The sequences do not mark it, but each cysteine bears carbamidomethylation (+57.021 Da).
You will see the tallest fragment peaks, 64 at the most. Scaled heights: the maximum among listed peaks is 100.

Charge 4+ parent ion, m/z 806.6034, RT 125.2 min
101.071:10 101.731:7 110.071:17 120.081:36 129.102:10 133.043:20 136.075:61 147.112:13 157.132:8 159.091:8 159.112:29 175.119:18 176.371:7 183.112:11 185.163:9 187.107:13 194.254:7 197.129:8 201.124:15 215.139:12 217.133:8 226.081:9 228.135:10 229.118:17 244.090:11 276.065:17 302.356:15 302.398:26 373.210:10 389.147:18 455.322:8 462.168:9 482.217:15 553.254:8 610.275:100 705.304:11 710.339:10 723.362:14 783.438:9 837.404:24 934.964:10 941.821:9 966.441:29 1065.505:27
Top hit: SVCDLFPSYCHNGGQCYLVENIGAFCR - 0.90
Modified residues: only the fixed ones
Calculated mass: 3222.3780 Da
Mass error: +2.0 ppm
Intensity explained: 71%
Neutral mass: 3222.384 Da
Order taken from the database: S1-V2, C3-D4, L5-L18, F25-C26
Fragment assignments: 101.071 Q immonium, 110.071 H immonium, 120.081 F immonium, 133.043 C(cam) immonium, 136.075 Y immonium, 159.112 a2, 175.119 y1, 187.107 b2, 201.124 int. DL-CO, 226.081 int. EN-H2O, 228.135 int. NI, 229.118 int. DL, 244.090 int. EN, 276.065 int. CD, 389.147 int. CDL, 462.168 b4, 482.217 y3, 553.254 y4, 610.275 y5, 723.362 y6, 837.404 y7, 966.441 y8, 1065.505 y9

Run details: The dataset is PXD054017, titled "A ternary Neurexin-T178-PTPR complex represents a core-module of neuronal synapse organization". The study covers Mus musculus and Rattus norvegicus. Sample details: material: brain membrane fraction; treatment: none (input membranes); method: Q Exactive HF-X, HCD top25. The peptides come from proteins digested with trypsin. Tandem mass spectra were obtained by HCD.